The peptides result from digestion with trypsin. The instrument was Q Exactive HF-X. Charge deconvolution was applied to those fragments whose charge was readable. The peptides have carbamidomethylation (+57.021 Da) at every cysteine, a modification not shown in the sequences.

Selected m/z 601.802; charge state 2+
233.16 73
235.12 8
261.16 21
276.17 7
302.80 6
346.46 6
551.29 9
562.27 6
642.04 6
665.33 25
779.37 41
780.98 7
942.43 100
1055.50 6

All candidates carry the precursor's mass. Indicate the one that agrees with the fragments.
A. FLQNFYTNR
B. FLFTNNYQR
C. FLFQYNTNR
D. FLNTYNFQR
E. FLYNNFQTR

Option E, FLYNNFQTR. How many b and y ions does each candidate match? 2 for A, 2 for B, 2 for C, 2 for D and 6 for E.

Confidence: near certain, 99%
Labelled peaks:
mz,ion
233.16,a2
261.16,b2
276.17,y2
551.29,y4
665.33,y5
779.37,y6
942.43,y7